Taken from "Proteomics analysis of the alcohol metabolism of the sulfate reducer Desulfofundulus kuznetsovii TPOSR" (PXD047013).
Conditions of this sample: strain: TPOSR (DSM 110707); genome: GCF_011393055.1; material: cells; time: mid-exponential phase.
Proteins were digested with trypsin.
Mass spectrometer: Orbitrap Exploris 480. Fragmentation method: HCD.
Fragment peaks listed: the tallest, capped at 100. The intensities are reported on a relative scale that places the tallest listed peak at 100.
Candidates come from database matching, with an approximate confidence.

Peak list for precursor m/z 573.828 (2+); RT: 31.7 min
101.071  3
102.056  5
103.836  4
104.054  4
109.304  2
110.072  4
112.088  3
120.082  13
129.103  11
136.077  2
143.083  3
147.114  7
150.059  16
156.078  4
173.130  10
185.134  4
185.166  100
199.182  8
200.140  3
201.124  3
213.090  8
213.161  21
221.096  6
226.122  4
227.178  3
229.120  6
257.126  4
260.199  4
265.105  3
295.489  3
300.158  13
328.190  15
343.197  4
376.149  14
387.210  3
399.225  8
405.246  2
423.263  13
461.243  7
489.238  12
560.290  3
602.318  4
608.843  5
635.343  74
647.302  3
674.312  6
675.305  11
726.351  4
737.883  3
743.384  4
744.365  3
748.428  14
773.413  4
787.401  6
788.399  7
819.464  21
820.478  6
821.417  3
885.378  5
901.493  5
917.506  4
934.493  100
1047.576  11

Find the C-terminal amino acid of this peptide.
Lysine, K.

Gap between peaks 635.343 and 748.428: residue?
The distance between the peaks is 113.085, which fits the residue mass of leucine or isoleucine (L/I), 113.084.

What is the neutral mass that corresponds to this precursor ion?
1145.641 Da, the result of (m/z minus 1.00728) times 2.

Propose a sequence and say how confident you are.
#1 VIDALPDYLK, probability 0.99

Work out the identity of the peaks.
y1-H2O 129.103 | imm. Y 136.077 | y1 147.114 | a2 185.166 | int ID-CO 201.124 | int PD 213.090 | b2 213.161 | int ID 229.120 | y2 260.199 | int IDA 300.158 | b3 328.190 | int PDY 376.149 | b4 399.225 | y3 423.263 | int LPDY 489.238 | y5 635.343 | y6 748.428 | y7 819.464 | y8 934.493 | y9 1047.576

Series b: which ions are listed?
b2, b3 and b4.